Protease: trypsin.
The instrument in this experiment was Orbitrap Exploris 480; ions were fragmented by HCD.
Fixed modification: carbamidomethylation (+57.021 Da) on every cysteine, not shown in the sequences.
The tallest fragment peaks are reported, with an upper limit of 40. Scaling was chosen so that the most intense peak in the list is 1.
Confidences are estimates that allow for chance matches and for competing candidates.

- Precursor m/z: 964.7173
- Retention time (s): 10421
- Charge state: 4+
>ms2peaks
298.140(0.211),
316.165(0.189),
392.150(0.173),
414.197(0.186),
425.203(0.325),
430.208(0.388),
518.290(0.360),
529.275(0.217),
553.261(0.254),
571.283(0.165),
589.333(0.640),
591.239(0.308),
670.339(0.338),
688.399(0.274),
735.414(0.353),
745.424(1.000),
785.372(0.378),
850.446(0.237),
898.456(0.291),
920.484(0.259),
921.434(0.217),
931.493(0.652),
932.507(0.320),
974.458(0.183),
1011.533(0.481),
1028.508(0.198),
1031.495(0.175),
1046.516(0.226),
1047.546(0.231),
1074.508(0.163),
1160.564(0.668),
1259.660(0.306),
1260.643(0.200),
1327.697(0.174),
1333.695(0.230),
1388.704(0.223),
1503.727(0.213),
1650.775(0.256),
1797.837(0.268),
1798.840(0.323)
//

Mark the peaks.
{"y7": 745.424, "y10": 1160.564, "y8": 931.493, "y5": 589.333, "b10": 1011.533, "int PAFN": 430.208, "b8": 785.372, "y4": 518.290, "b7": 670.339, "b4-H2O": 425.203, "y32-NH3++": 1798.840, "y11": 1259.660, "b9": 898.456, "y6": 688.399, "y15": 1797.837, "y14": 1650.775, "b6-H2O": 553.261, "y9": 1046.516, "y12": 1388.704, "int PAFNV": 529.275, "y13": 1503.727, "int EPA": 298.140, "y9-H2O": 1028.508, "int PAF": 316.165, "b6": 571.283}

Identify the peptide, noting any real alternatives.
{"ELEAAGVDIIQFDEPAFNVFFDEVNDWGVATLER": "near certain, 99%"}

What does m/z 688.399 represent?
The peak at m/z 688.399 is assigned to y6, which represents the last 6 residues (VATLER), charge 1+.